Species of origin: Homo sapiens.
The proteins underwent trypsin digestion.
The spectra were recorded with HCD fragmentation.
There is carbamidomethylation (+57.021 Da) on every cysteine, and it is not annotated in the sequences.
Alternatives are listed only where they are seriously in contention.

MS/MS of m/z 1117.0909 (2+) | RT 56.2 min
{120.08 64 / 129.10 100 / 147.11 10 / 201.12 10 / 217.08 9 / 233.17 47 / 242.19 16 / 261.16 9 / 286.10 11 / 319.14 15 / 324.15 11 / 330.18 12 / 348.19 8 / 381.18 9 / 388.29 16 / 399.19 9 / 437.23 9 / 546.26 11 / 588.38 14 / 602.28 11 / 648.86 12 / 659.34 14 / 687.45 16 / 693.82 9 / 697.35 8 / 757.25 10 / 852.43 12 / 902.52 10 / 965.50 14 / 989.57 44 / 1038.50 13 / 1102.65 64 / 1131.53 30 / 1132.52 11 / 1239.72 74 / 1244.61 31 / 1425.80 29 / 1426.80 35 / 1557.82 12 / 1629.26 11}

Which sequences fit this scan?
1) FLSESLMWHISSQVAELKK	very strong, 99%

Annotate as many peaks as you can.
{"imm F": 120.08, "y1-H2O": 129.10, "y1": 147.11, "LS internal": 201.12, "SE internal": 217.08, "a2": 233.17, "LK internal": 242.19, "b2": 261.16, "WH internal": 324.15, "b3-H2O": 330.18, "b3": 348.19, "y3": 388.29, "WHI internal": 437.23, "b5-H2O": 546.26, "y5": 588.38, "b6-H2O": 659.34, "y6": 687.45, "y9": 989.57, "y10": 1102.65, "b9": 1131.53, "y11": 1239.72, "b10": 1244.61, "y12": 1425.80, "y12 13C": 1426.80}

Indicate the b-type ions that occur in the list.
b2, b3, b9 and b10.

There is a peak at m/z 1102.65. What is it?
The ion at m/z 1102.65 is y10, corresponding to the last 10 residues (ISSQVAELKK), charge 1+.

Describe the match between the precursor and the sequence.
The calculated m/z comes out at 1117.0879, for an error of +2.7 ppm.